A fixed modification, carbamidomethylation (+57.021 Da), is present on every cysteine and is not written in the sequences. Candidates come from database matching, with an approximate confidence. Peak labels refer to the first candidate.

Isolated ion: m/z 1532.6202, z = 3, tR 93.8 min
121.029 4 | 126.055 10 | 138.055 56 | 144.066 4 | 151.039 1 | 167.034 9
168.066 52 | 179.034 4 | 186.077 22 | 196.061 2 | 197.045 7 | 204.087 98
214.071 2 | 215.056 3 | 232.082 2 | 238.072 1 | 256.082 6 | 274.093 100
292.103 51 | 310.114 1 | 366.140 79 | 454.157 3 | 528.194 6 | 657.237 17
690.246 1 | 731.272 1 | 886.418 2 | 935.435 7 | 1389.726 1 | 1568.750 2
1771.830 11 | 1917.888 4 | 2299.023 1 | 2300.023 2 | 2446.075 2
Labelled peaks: none
Sequence: no peptide assigned

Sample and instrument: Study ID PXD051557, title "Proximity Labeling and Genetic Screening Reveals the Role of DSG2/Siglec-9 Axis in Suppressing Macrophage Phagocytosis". Origin (species): Homo sapiens. Sample conditions: strain: A375 melanoma cell line; material: cells; extract: streptavidin enrichment of biotinylated proteins. Enzyme: trypsin. Run on Q Exactive, fragmented with HCD.